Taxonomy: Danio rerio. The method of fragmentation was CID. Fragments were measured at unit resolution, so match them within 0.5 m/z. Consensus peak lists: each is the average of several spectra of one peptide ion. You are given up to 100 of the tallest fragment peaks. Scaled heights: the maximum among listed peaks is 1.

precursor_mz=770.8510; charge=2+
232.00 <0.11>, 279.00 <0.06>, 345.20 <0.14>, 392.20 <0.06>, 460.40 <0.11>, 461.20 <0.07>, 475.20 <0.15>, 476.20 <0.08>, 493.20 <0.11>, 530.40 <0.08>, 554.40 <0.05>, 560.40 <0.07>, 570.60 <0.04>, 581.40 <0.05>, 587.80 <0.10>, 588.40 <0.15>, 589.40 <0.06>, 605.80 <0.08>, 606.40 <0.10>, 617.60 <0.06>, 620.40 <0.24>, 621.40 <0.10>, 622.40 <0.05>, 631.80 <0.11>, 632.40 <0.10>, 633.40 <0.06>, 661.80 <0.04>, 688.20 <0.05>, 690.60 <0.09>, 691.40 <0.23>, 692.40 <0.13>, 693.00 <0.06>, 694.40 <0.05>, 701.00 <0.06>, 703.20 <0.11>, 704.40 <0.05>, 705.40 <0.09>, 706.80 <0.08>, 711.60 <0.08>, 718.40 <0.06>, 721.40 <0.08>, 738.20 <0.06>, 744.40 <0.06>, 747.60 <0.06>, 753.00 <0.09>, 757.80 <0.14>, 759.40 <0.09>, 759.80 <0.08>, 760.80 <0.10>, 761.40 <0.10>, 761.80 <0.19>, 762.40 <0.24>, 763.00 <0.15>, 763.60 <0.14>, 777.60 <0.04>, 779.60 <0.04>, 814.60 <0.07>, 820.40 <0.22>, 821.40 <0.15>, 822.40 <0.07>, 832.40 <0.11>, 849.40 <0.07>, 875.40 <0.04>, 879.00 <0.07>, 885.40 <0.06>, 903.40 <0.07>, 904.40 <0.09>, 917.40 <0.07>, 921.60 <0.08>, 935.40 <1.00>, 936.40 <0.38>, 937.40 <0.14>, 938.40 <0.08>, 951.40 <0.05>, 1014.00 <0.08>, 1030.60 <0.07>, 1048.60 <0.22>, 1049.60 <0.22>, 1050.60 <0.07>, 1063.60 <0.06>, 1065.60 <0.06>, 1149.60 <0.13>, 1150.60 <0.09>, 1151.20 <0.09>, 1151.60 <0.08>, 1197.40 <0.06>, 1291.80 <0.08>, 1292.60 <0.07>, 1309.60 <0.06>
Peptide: YDLTIDEAC[+57.0215]DLGR
P(correct): 99%
Other candidates: none in contention
Chemical formula: C64H101N17O25S; Explained intensity: 51%; Cleavages seen: 10 of 12; Stretches of unproven order: Y1-D2, G12-R13
Annotated peaks:
| m/z | ion |
|---|---|
| 232.00 | y2 |
| 279.00 | b2 |
| 345.20 | y3 |
| 392.20 | b3 |
| 460.40 | y4 |
| 475.20 | b4-H2O |
| 493.20 | b4 |
| 588.40 | b5-H2O |
| 589.40 | b5-H2O+i |
| 606.40 | b5 |
| 620.40 | y5 |
| 621.40 | y5+i |
| 631.80 | y11^2 |
| 691.40 | y6 |
| 692.40 | y6+i |
| 721.40 | b6 |
| 761.80 | precursor-H2O^2 |
| 820.40 | y7 |
| 821.40 | y7+i |
| 832.40 | b7-H2O |
| 903.40 | b8-H2O |
| 917.40 | y8-H2O |
| 921.60 | b8 |
| 935.40 | y8 |
| 936.40 | y8+i |
| 1030.60 | y9-H2O |
| 1048.60 | y9 |
| 1063.60 | b9-H2O |
| 1149.60 | y10 |
| 1150.60 | y10+i |
| 1309.60 | b11 |